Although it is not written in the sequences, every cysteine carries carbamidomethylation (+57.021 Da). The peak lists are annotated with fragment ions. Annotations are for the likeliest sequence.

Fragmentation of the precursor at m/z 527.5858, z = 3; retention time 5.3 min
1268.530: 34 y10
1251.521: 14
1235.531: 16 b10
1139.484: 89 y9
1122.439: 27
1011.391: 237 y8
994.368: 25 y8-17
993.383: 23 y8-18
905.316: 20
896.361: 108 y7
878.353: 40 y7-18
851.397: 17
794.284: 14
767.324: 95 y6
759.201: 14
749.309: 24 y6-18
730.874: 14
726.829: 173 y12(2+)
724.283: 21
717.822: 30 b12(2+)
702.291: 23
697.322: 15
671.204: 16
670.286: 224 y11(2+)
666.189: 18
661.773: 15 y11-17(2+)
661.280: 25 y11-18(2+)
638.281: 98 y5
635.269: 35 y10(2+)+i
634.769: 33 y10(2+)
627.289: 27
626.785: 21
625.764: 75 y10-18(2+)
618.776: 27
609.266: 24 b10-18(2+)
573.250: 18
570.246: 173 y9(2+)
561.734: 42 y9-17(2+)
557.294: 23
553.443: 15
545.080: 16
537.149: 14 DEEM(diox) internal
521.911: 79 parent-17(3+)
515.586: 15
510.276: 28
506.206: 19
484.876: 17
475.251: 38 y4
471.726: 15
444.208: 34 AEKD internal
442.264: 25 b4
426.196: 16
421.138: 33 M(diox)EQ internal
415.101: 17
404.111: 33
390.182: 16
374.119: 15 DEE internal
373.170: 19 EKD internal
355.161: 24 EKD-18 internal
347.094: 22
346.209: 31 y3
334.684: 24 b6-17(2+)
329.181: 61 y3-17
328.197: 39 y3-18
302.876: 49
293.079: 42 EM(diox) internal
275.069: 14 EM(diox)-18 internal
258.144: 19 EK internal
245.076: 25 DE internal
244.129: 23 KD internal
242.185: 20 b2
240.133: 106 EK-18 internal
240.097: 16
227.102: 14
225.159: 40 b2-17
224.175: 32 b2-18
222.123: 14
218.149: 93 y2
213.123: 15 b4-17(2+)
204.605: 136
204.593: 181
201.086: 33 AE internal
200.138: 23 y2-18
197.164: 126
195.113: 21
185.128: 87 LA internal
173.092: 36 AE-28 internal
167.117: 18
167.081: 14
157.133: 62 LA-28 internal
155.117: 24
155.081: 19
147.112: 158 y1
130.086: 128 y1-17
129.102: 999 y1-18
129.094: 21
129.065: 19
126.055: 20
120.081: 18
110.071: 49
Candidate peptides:
1) KLAEKDEEM(diox)EQAK (prob. 90%)
PTMs: dioxidation on M9; Share of listed intensity explained: 75%; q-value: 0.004; Residues whose order the peaks leave open: none

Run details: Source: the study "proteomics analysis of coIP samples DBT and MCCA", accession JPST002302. Source species: Mus musculus. Protease: trypsin. Which instrument and fragmentation? Q Exactive and HCD.